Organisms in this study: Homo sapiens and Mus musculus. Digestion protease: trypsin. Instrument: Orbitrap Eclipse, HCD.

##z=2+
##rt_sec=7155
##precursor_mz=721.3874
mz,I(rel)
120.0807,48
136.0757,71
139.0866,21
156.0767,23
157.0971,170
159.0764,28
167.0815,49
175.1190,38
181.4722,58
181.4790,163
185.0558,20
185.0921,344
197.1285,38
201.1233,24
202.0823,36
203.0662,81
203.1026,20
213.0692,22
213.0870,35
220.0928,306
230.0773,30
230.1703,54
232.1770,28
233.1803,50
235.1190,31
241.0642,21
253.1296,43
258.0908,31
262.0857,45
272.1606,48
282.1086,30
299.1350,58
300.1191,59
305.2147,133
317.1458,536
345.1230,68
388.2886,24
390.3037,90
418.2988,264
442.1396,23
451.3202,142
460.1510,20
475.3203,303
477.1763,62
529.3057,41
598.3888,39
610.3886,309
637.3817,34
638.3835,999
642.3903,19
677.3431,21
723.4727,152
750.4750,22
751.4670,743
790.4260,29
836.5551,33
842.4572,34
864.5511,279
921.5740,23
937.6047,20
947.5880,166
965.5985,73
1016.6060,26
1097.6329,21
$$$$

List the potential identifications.
[+304.2071]-LGYILTC[+57.0215]PSN
Reliability: 99%

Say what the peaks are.
| m/z | ion |
|---|---|
| 136.08 | immonium Y |
| 157.10 | int. PS-CO |
| 167.08 | int. PS-H2O |
| 185.09 | int. PS |
| 202.08 | y2-H2O |
| 203.07 | y2-NH3 |
| 220.09 | y2 |
| 258.09 | int. C[+57.0215]P |
| 262.09 | int. TC[+57.0215] |
| 299.14 | y3-H2O |
| 300.12 | y3-NH3 |
| 305.21 | tag ion |
| 317.15 | y3 |
| 345.12 | int. C[+57.0215]PS |
| 390.30 | a1 |
| 418.30 | b1 |
| 460.15 | y4-NH3 |
| 475.32 | b2 |
| 477.18 | y4 |
| 610.39 | a3 |
| 638.38 | b3 |
| 723.47 | a4 |
| 751.47 | b4 |
| 836.56 | a5 |
| 864.55 | b5 |
| 937.60 | a6 |
| 947.59 | b6-H2O |
| 965.60 | b6 |

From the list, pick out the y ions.
y2, y3 and y4.